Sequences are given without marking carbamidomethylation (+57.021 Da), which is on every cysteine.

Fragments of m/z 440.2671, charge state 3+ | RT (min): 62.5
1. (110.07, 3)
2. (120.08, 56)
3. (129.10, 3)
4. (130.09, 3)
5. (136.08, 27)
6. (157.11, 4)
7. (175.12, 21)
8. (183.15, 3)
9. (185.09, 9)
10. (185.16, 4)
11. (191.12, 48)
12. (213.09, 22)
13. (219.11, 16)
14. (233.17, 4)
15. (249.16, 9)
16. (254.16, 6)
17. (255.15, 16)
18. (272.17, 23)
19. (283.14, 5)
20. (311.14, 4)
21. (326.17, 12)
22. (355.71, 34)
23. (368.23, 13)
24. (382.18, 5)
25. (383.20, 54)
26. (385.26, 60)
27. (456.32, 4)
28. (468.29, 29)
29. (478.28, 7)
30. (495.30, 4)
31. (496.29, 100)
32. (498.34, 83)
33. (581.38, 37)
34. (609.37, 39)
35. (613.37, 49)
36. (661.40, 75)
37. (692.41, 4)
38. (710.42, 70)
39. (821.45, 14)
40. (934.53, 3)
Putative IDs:
- RPEIIPDLLPR: 0.99
Mods: none
Theoretical neutral mass: 1317.7769 Da
Precursor error: +2.0 ppm
Bond coverage: 9 of 10
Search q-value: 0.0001
From protein: tRNA uridine 5-carboxymethylaminomethyl modification enzyme MnmG (mnmG, A0A857DPC1)
Taxon: Dehalobacter restrictus
Order not fixed by the main ion series: R1-P2
Marked peaks: y1-H2O = 157.11, y1 = 175.12, int PD-CO = 185.09, int PD = 213.09, b2 = 254.16, y2-NH3 = 255.15, y2 = 272.17, int IPD = 326.17, y6++ = 355.71, y3-NH3 = 368.23, b3 = 383.20, y3 = 385.26, a4 = 468.29, b4-H2O = 478.28, b4 = 496.29, y4 = 498.34, a5 = 581.38, b5 = 609.37, y5 = 613.37, y6-H2O = 692.41, y6 = 710.42, b7 = 821.45, b8 = 934.53

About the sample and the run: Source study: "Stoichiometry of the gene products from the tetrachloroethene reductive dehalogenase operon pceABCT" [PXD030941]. Species: Dehalobacter restrictus. enzyme=trypsin. Setup: Orbitrap Exploris 480, HCD.